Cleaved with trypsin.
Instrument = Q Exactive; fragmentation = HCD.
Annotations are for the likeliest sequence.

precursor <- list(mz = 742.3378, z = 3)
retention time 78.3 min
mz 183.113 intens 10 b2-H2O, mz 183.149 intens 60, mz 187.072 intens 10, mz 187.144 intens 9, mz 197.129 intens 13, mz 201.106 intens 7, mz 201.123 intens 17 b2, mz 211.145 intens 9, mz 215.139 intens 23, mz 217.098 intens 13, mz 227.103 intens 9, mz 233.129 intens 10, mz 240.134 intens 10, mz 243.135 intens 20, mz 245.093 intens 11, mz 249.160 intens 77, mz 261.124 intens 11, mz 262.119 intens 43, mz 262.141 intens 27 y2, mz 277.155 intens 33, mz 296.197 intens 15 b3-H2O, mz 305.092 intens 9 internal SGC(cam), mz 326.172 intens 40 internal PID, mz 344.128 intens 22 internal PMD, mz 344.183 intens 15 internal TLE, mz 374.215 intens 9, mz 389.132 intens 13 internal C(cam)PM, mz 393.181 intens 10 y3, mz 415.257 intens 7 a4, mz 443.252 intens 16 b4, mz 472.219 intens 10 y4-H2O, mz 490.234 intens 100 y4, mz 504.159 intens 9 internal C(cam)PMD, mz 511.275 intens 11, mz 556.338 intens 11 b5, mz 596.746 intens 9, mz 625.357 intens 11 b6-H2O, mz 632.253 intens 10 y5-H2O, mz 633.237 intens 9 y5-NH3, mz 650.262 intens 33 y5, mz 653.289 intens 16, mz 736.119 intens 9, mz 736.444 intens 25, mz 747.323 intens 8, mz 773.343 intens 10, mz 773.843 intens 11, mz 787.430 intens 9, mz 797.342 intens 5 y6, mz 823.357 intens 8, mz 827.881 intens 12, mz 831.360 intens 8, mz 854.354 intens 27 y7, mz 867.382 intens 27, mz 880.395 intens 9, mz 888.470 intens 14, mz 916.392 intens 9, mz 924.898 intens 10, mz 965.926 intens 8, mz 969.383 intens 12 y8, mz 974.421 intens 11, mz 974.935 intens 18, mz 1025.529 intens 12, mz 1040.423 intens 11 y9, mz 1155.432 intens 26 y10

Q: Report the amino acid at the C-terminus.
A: Lysine (K)

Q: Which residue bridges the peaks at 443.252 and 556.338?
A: The difference is 113.086, which corresponds to leucine or isoleucine (L/I), residue mass 113.084.

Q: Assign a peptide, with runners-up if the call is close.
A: VTLELSGC(cam)PIDADGFC(cam)PMDK
Probability: 99%
Not ruled out: none found

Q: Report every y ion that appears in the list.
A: y2, y3, y4, y5, y6, y7, y8, y9 and y10.